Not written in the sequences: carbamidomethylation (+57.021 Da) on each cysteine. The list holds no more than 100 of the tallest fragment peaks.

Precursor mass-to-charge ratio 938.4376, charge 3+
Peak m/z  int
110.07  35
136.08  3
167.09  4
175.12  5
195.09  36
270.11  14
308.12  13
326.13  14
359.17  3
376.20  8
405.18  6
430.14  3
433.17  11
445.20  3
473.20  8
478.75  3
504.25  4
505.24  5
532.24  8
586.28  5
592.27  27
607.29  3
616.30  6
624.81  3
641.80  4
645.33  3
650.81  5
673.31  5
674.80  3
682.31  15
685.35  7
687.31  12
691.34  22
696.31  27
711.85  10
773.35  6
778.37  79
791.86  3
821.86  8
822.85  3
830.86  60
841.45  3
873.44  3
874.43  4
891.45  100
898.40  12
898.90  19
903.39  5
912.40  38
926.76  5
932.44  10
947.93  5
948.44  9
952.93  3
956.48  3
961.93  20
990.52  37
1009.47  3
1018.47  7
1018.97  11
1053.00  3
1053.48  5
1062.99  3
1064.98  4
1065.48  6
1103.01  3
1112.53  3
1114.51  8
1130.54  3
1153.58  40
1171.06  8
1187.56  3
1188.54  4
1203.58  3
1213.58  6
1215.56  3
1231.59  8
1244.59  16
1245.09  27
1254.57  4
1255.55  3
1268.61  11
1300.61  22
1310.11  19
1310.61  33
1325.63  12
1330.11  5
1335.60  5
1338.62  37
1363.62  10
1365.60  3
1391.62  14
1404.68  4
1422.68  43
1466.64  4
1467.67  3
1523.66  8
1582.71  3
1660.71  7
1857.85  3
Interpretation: HGMFLVRDSSTCPGDYVLSVSENSR, high, 99%
PTMs: only the fixed ones
Monoisotopic mass: 2812.2909 Da
Precursor error: +0.0 ppm
Explained intensity: 86%
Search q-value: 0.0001
Protein: Crk-like protein (CRKL, P46109)
Location: 33-57
Order not fixed by the main ion series: N23-S24
Assignments:
175.12	y1 +R
376.20	y3 +NS
505.24	y4 +E
592.27	y5 +S
691.34	y6 +V
778.37	y7 +S
891.45	y8 +L
990.52	y9 +V
1153.58	y10 +Y
1268.61	y11 +D
1325.63	y12 +G
1422.68	y13 +P
711.85	y13^2
1582.71	y14 +C
791.86	y14^2
1064.98	y19^2
1114.51	y20^2 +V
1171.06	y21^2 +L
1244.59	y22^2 +F
1310.11	y23^2 +M
1338.62	y24^2 +G
195.09	b2 +HG
326.13	b3 +M
473.20	b4 +F
586.28	b5 +L
685.35	b6 +V
841.45	b7 +R
956.48	b8 +D
478.75	b8^2
1130.54	b10 +SS
1231.59	b11 +T
616.30	b11^2
1391.62	b12 +C
696.31	b12^2
773.35	b14^2 +PG
1660.71	b15 +D
830.86	b15^2
912.40	b16^2 +Y
961.93	b17^2 +V
1018.47	b18^2 +L
359.17	y3-17
873.44	y8-18
874.43	y8-17
1404.68	y13-18
1330.11	y24-17^2
308.12	b3-18
1112.53	b10-18
1213.58	b11-18
607.29	b11-18^2
687.31	b12-18^2
821.86	b15-18^2
903.39	b16-18^2
952.93	b17-18^2
1009.47	b18-18^2
1053.48	b19-17^2
1103.01	b20-17^2
167.09	a2
445.20	a4
1363.62	a12
932.44	parent-18^3
270.11	internal-PGD
430.14	internal-CPGD
433.17	internal-PGDY
532.24	internal-PGDYV
645.33	internal-PGDYVL
110.07	Imm-H
136.08	Imm-Y
1018.97	b18^2 isotope
1065.48	y19^2 isotope
1245.09	y22^2 isotope
1310.61	y23^2 isotope

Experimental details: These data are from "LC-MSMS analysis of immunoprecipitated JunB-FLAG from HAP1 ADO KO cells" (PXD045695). Sample: Homo sapiens. Experimental condition: strain: HAP1; material: cells; genotype: ADO knockout, transfected with JUNB-FLAG plasmid; health: chronic myelogenous leukemia derived cell line; treatment: non-targeting control siRNA; dose: 25 nM siRNA; medium: IMDM; extract: JUNB-FLAG immunoprecipitation (Flag-Trap), Arg-C digest. Run on Orbitrap Eclipse, fragmented with HCD.